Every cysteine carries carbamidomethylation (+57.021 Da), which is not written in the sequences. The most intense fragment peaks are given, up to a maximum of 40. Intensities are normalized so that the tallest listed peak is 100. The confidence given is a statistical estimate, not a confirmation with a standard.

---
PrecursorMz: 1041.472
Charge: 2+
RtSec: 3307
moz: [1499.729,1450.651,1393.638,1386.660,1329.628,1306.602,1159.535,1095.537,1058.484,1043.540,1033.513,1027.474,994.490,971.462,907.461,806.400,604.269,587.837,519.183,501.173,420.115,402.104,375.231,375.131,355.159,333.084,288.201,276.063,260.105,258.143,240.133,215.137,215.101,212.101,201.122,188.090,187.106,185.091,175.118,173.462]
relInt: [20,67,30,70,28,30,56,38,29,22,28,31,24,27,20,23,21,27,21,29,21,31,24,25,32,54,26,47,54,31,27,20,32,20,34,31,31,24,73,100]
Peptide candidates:
#1 VCDGSLGSFTSTSNFM[Oxidation]SIR (99%)
Modifications: oxidation on M16
Calculated monoisotopic mass: 2080.9194 Da
Intensity explained: 58%
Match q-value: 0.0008
Residues whose order the peaks leave open: V1-C2, G4-S5, T12-M16
Ions assigned:
m/z 175.12: y1
m/z 1386.66: y13-CH4SO
m/z 1450.65: y13
m/z 1159.54: y10
m/z 260.11: b2
m/z 333.08: int(CDG)
m/z 1095.54: y10-CH4SO
m/z 258.14: int(GSL)
m/z 1306.60: y11
m/z 1393.64: y12
m/z 501.17: b5-H2O
m/z 1058.48: y9
m/z 1329.63: y12-CH4SO
m/z 971.46: y8
m/z 240.13: int(GSL-H2O)
m/z 288.20: y2
m/z 375.13: b3
m/z 375.23: y3
m/z 994.49: y9-CH4SO
m/z 420.12: int(CDGS)
m/z 519.18: b5
m/z 907.46: y8-CH4SO

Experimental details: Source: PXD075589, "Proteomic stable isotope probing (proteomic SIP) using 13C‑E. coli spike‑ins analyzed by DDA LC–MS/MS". Fecal and culture pellets lysed in SDS/DTT with sonication, TCA/acetone precipitation, urea resolubilisation, iodoacetamide alkylation, FASP trypsin digestion, desalting; spike-in mixes analysed by nanoLC-MS/MS (XSelect CSH C18) on Orbitrap Fusion in DDA mode. Sample conditions: organism: mouse gut microbiome with Escherichia coli spike-in; material: feces peptides spiked with E. coli peptides; treatment: 13C-labeled E. coli peptide spike-in; dose: 50 atom% 13C. Digestion protease: trypsin. MS2 spectra: HCD, acquired on Orbitrap Fusion.